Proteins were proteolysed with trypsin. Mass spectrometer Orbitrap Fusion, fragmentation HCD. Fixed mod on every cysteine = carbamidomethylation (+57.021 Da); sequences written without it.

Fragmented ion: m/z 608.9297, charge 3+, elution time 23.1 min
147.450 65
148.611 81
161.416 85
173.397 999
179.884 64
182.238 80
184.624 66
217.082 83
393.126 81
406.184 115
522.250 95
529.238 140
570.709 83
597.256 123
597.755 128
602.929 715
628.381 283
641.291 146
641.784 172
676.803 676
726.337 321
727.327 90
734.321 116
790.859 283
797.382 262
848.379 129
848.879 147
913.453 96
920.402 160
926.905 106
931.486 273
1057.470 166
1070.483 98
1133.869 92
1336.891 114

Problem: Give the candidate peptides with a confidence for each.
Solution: EDEVASHHWDNVACR (confidence 99%)

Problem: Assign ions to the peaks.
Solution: 602.929 p-H2O 3+, 676.803 y11 2+, 726.337 y12 2+, 790.859 y13 2+, 1057.470 y8, 920.402 y7, 848.879 y14 2+ M+1, 641.291 y10 2+, 529.238 y8 2+, 848.379 y14 2+, 597.755 y9 2+, 734.321 y6, 406.184 y3, 217.082 a2

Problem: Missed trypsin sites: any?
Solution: Missed cleavages: none.

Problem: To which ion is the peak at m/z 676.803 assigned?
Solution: Identity of m/z 676.803: y11 2+ - the last 11 residues (ASHHWDNVACR), charge 2+.